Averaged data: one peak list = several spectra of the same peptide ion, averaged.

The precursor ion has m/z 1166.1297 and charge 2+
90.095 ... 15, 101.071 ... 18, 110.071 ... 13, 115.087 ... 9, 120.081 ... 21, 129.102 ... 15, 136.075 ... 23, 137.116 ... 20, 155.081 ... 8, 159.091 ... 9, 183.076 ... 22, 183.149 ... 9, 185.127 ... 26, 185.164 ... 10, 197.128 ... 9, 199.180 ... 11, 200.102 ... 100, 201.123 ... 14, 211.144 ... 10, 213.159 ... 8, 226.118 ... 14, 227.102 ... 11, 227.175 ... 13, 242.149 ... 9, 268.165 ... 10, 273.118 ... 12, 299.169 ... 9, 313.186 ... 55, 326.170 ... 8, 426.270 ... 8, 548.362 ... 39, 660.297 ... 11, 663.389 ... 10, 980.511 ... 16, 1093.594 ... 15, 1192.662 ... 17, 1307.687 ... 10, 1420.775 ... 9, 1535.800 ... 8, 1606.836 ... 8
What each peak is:
185.13	y1 +R[+10.0083]
299.17	y2 +N
548.36	y4 +LK[+8.0142]
663.39	y5 +D
980.51	y8 +STE
1093.59	y9 +L
1192.66	y10 +V
1307.69	y11 +D
1420.78	y12 +L
1535.80	y13 +D
1606.84	y14 +A
200.10	b2 +AQ
313.19	b3 +L
426.27	b4 +L
183.08	b2-NH3
185.16	internal-VL-CO
199.18	internal-LL-CO
201.12	internal-LS
213.16	internal-VL
227.18	internal-LL
242.15	internal-QL
101.07	imm. Q
Candidates, best first:
1. AQLLADLADLDVLSTEDLK[+8.0142]NR[+10.0083] | 99%
Chemical formula: C87[13C]12H169N21[15N]6O36
Calculated monoisotopic mass: 2330.2448 Da
Intensity explained: 66%
From protein: Acetyl-coenzyme A carboxylase carboxyl transferase subunit alpha (accA, P0ABD5)
Residues: 288-308
Protein's organism: Escherichia coli

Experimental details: The origin of the sample is Escherichia coli. Fragmentation was done with HCD.